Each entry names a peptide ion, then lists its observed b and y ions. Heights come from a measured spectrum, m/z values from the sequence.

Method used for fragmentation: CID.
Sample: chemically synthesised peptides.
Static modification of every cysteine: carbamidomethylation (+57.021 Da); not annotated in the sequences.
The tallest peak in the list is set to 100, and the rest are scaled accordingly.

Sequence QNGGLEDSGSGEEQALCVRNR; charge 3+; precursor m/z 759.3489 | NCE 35
243.109;2 [b2]
352.685;2 [y5++]
409.227;2 [y6++]
445.263;2 [y3]
508.775;6 [y8++]
573.296;6 [y9++]
599.278;1 [b6]
637.817;1 [y10++]
666.328;11 [y11++]
709.844;8 [y12++]
714.305;2 [b7]
738.355;30 [y13++]
781.871;74 [y14++]
839.384;100 [y15++]
903.905;92 [y16++]
960.447;13 [y17++]
988.958;16 [y18++]
1017.469;53 [y19++]
1051.464;2 [b20++]
1074.490;3 [y20++]

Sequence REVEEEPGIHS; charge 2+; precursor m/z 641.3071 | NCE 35
286.151;1 [b2]
356.193;6 [y3]
385.219;3 [b3]
413.214;2 [y4]
510.267;60 [y5]
514.262;13 [b4]
563.257;3 [y10++]
768.352;3 [y7]
772.347;100 [b6]
869.400;4 [b7]
926.421;28 [b8]

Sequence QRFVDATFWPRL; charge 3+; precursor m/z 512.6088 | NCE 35
285.167;2 [b2]
286.171;17 [y4++]
288.203;3 [y2]
323.669;5 [b5++]
359.188;3 [b6++]
359.705;38 [y5++]
385.256;94 [y3]
409.711;22 [b7++]
410.229;16 [y6++]
432.235;6 [b3]
445.748;8 [y7++]
483.246;68 [b8++]
503.261;61 [y8++]
531.304;5 [b4]
552.795;2 [y9++]
571.335;100 [y4]
576.285;34 [b9++]
624.812;6 [b10++]
626.330;4 [y10++]
646.331;29 [b5]
702.862;48 [b11++]
704.380;3 [y11++]
717.368;12 [b6]
718.404;40 [y5]
818.416;20 [b7]
819.451;10 [y6]
890.488;2 [y7]
965.484;13 [b8]